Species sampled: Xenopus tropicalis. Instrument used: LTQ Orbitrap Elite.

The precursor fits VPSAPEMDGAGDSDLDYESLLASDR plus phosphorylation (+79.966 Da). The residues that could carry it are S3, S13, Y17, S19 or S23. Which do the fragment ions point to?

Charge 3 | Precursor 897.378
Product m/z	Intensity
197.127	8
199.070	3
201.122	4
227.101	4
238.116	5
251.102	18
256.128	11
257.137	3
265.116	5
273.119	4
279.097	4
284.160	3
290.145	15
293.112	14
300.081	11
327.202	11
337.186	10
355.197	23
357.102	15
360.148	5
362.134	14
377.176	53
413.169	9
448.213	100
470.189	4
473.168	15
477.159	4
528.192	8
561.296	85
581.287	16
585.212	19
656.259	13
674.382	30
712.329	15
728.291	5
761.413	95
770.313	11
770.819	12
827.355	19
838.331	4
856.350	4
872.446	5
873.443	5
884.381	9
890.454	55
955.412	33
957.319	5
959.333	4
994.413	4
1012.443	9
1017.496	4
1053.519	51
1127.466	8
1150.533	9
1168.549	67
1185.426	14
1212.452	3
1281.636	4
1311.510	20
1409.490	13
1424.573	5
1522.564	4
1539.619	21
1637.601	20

Evidence: y9 at 1053.519, y10 at 1168.549 and b16 at 1637.601. Fits S13. Does not fit Y17. With the modification on S13 there is a fit to y7 at 761.413, y8 at 890.454 and y10 at 1168.549; with it on S19 there is not. The observation of b4 at 355.197, b8 at 827.355 and b10 at 955.412 is consistent with S13 and inconsistent with S3. The modification is located at S13, i.e. VPSAPEMDGAGDS(+79.97)DLDYESLLASDR.

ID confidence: confident
Fragment matches: {"b2": 197.127, "int. SL": 201.122, "int. PE": 227.101, "int. PSA-H2O": 238.116, "int. DY-CO": 251.102, "int. PSA": 256.128, "int. YE-CO": 265.116, "y2-NH3": 273.119, "int. DY": 279.097, "b3": 284.160, "y2": 290.145, "int. YE": 293.112, "a4": 327.202, "b4-H2O": 337.186, "b4": 355.197, "y3-NH3": 360.148, "y3": 377.176, "y4": 448.213, "int. PEMD": 473.168, "y5": 561.296, "b6": 581.287, "y6": 674.382, "b7": 712.329, "y7": 761.413, "b8": 827.355, "y8-H2O": 872.446, "y8-H2O isotope": 873.443, "b9": 884.381, "y8": 890.454, "b10": 955.412, "b11": 1012.443, "y9": 1053.519, "b12": 1127.466, "y10-H2O": 1150.533, "y10": 1168.549, "y11": 1281.636, "b14-H3PO4": 1311.510, "b14": 1409.490, "b15": 1522.564, "b16-H3PO4": 1539.619, "b16": 1637.601}